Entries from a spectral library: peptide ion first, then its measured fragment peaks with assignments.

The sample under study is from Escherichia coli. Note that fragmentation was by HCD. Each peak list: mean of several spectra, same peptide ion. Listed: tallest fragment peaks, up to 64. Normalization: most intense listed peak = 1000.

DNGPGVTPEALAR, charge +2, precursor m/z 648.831
- 101.07(40)
- 102.06(83) "imm(E)"
- 110.07(155)
- 112.09(18) "imm(R-NH3)"
- 115.09(44)
- 127.09(52)
- 129.07(23)
- 129.10(177)
- 130.09(50)
- 136.08(365)
- 147.11(90)
- 158.09(42) "y1-NH3"
- 171.11(43)
- 173.09(27)
- 175.12(367) "y1"
- 183.15(367)
- 185.06(45)
- 186.12(34)
- 197.13(74)
- 201.12(33) "internal VT"
- 204.13(138)
- 212.10(72) "internal GPG"
- 213.09(24)
- 215.14(187)
- 219.11(40)
- 226.15(42)
- 230.08(126) "b2"
- 230.11(55)
- 243.13(34)
- 245.08(111)
- 246.16(49) "y2"
- 252.10(25)
- 254.15(103) "internal PGV"
- 267.12(46)
- 269.09(28) "b3-H2O"
- 283.18(118)
- 291.11(27)
- 298.14(42) "internal PEA"
- 309.12(70)
- 311.17(49) "internal GPGV"
- 321.12(51)
- 328.11(39)
- 337.19(64)
- 346.12(86)
- 359.24(30) "y3"
- 363.17(35)
- 369.18(24)
- 378.14(39)
- 393.18(32)
- 406.14(94)
- 412.22(25)
- 423.16(30) "b5-H2O"
- 424.15(133) "b5-NH3"
- 430.28(103) "y4"
- 495.22(72)
- 505.79(126) "y10++"
- 639.83(54) "p-H2O++"
- 656.37(881) "y6"
- 713.39(153)
- 757.42(1000) "y7"
- 856.49(147) "y8"
- 913.51(269) "y9"
- 1010.56(162) "y10"
- 1067.59(72) "y11"
Chance of being right: 0.99

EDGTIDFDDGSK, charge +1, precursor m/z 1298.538
- 93.40(31)
- 97.36(31)
- 97.37(61)
- 120.08(71) "imm(F)"
- 129.10(174) "y1-H2O"
- 130.09(41)
- 131.08(45)
- 144.27(37)
- 144.28(61)
- 147.11(165) "y1"
- 161.87(28)
- 171.61(29)
- 229.12(43) "internal ID"
- 234.15(66) "y2"
- 273.16(34) "y3-H2O"
- 284.09(45)
- 291.17(763) "y3"
- 330.17(40) "internal TID"
- 339.13(46)
- 357.14(42)
- 367.13(185)
- 369.18(63)
- 385.13(545)
- 403.15(183) "b4"
- 406.19(891) "y4"
- 452.22(74)
- 470.23(73)
- 480.21(176)
- 484.20(32)
- 488.23(48)
- 493.16(50) "internal DFDD"
- 498.22(240)
- 502.22(36)
- 503.21(48)
- 513.29(32)
- 521.22(571) "y5"
- 569.00(32)
- 595.24(63)
- 606.25(34)
- 613.25(118) "b6-H2O"
- 631.26(156) "b6"
- 650.28(37) "y6-H2O"
- 668.29(1000) "y6"
- 760.32(43) "b7-H2O"
- 765.31(70) "y7-H2O"
- 783.31(653) "y7"
- 896.40(198) "y8"
- 1008.38(48) "b9"
- 1015.45(35)
- 1036.45(67) "y10-H2O"
- 1054.47(491) "y10"
- 1169.50(50) "y11"
- 1244.64(135)
- 1245.64(139)
- 1246.62(38)
- 1262.53(52)
- 1280.53(726) "p-H2O"
Chance of being right: 0.99

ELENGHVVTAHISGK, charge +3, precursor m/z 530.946
- 110.07(1000) "imm(H)"
- 116.07(58)
- 120.08(98)
- 129.07(73)
- 129.10(415) "y1-H2O"
- 130.09(120) "y1-NH3"
- 136.08(146)
- 147.08(68)
- 147.11(166) "y1"
- 156.08(59)
- 166.06(70)
- 169.13(87)
- 173.13(72)
- 175.12(267)
- 183.15(110)
- 195.09(95) "internal GH"
- 197.13(508)
- 199.11(69)
- 204.13(96) "y2"
- 215.14(404) "a2"
- 217.12(172)
- 225.12(139) "b2-H2O"
- 235.12(219)
- 243.13(56) "b2"
- 244.13(115)
- 251.15(80) "internal HI"
- 257.14(64)
- 266.12(68)
- 269.16(58)
- 271.16(73) "y5++"
- 278.15(68)
- 285.13(95)
- 291.17(258) "y3"
- 296.16(142)
- 309.13(58) "internal NGH"
- 314.17(190)
- 334.19(57)
- 363.18(86)
- 404.25(157) "y4"
- 416.26(61)
- 433.20(541)
- 438.19(79)
- 451.24(58)
- 481.73(249) "b9-NH3++"
- 510.26(55)
- 519.27(73)
- 524.80(64) "y10++"
- 541.31(99) "y5"
- 553.31(59) "y11++"
- 581.27(249)
- 610.33(90) "y12++"
- 612.35(78) "y6"
- 662.29(82) "b6-H2O"
- 665.85(109) "y13-H2O++"
- 666.35(116) "y13-H2O++ M+1"
- 674.85(83) "y13++"
- 713.40(173) "y7"
- 714.39(71) "y7 M+1"
- 728.34(408)
- 761.35(64) "b7-H2O"
- 792.40(92)
- 812.46(196) "y8"
- 865.40(183)
- 911.53(124) "y9"
Chance of being right: 0.99